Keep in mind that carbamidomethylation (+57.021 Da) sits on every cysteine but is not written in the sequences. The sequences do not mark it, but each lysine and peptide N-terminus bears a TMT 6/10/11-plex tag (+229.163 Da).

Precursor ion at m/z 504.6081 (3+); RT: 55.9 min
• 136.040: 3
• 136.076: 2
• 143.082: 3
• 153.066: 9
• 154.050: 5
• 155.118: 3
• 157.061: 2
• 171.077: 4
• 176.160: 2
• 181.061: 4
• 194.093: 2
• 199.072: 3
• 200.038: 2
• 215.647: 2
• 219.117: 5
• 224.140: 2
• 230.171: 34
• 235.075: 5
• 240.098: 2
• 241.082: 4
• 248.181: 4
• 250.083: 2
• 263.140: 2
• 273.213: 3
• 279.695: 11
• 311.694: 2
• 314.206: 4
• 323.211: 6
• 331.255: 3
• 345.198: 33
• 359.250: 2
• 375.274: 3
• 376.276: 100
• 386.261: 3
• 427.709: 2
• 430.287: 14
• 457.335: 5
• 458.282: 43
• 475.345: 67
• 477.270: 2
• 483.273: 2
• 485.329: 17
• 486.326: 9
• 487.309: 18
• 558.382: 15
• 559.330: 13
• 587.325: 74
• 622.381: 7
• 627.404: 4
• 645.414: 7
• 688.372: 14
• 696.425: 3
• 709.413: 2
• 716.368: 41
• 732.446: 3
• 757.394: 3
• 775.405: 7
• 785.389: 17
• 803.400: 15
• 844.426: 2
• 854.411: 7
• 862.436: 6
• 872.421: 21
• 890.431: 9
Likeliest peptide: DIEESSM[+15.9949]VK (near certain)
Formula: C58[13C]8H112N12[15N]2O23S; Mass error: +4.6 ppm; Intensity explained: 78%; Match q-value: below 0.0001
Fragment assignments:
230.171: whole tag
235.075: internal SM[+15.9949]
279.695: y3-CH4SO++
311.694: y3++
345.198: b1+
359.250: y1-NH3+
376.276: y1+
430.287: a2+
457.335: y2-H2O+
458.282: b2+
475.345: y2+
483.273: prec-CH4SO+++
558.382: y3-CH4SO+
559.330: a3+
587.325: b3+
622.381: y3+
645.414: y4-CH4SO+
688.372: a4+
709.413: y4+
716.368: b4+
732.446: y5-CH4SO+
775.405: a5+
785.389: b5-H2O+
803.400: b5+
862.436: a6+
872.421: b6-H2O+
890.431: b6+

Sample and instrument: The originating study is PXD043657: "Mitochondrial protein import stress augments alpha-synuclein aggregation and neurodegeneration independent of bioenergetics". The sample under study is from Mus musculus. The sample: material: spinal cord, Triton X-100 insoluble fraction; extract: 0.5% Triton X-100 insoluble fraction. Cleavage enzyme: trypsin. MS instrument: Orbitrap Fusion Lumos.